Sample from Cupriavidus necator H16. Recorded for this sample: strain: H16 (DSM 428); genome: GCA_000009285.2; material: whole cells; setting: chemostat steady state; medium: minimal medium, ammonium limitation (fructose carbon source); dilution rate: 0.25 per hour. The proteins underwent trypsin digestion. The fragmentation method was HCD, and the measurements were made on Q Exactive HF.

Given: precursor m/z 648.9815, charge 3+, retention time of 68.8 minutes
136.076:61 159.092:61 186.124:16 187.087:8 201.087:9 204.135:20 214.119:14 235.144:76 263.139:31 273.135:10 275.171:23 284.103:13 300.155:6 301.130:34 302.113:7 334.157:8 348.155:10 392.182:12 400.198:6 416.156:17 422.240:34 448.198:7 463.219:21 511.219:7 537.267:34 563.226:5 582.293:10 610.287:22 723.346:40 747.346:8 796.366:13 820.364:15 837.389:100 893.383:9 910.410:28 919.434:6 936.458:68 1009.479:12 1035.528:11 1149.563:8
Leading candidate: YVEAFWNVVNWDFAGK
Estimated probability: 0.99
Modifications: none; Formula: C95H125N21O24; Monoisotopic mass: 1943.9206 Da; Intensity explained: 96%; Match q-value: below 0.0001; Measured neutral mass: 1943.923 Da
Peak assignments: 136.076 immonium Y, 159.092 immonium W, 186.124 y2-H2O, 201.087 internal EA, 204.135 y2, 214.119 internal NV, 235.144 a2, 263.139 b2, 273.135 internal WN-CO, 275.171 y3, 300.155 internal VEA, 301.130 internal WN, 302.113 internal WD, 334.157 internal FW, 348.155 internal EAF, 392.182 b3, 400.198 internal WNV, 416.156 internal NWD, 422.240 y4, 448.198 internal FWN, 463.219 b4, 537.267 y5, 563.226 internal NWDF, 582.293 a5, 610.287 b5, 723.346 y6, 796.366 b6, 820.364 y7-NH3, 837.389 y7, 893.383 b7-NH3, 910.410 b7, 919.434 y8-NH3, 936.458 y8, 1009.479 b8, 1035.528 y9, 1149.563 y10